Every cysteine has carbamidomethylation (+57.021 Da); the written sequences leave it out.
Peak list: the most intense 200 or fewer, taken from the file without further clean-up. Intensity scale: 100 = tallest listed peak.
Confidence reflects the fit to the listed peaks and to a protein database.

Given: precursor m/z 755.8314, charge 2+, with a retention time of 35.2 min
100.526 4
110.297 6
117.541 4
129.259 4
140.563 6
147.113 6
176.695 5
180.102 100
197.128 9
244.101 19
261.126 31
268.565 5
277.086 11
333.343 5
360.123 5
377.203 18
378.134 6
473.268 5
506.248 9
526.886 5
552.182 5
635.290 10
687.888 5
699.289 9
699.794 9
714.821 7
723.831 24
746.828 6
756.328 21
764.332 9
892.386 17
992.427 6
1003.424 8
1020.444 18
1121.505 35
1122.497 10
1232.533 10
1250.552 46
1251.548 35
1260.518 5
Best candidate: LM(ox)ETQQEEETEK
Confidence: high, 99%
Mods: oxidation on M2 | Formula: C60H99N15O28S | Monoisotopic mass: 1509.6505 Da | Precursor mass error: -1.5 ppm | Explained intensity: 59% | Cleavages seen: 10 of 11 | From protein: cGMP-inhibited 3',5'-cyclic phosphodiesterase 3B (PDE3B, Q13370) | Protein positions: 616-627 | Observed mass: 1509.648 Da
Fragment annotation: y1 = 147.113; y3 = 377.203; y4 = 506.248; y5 = 635.290; y6 = 764.332; y7 = 892.386; y8 = 1020.444; y9 = 1121.505; y10 = 1250.552; y11^2 = 699.289; b2 = 261.126; y8-17 = 1003.424; y10-18 = 1232.533; b2-64 = 197.128; p-64^2 = 723.831; p-18^2 = 746.828; internal M(ox)E = 277.086; internal M(ox)ET-18 = 360.123; internal M(ox)ET = 378.134; y11^2+i = 699.794; y10+i = 1251.548

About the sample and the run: The sample material stems from Homo sapiens. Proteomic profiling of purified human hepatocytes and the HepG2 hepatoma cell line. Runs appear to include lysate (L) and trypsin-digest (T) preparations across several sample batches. Experimental condition: method: Q Exactive, LC-MS/MS. Digest: trypsin. Fragmentation was done with HCD.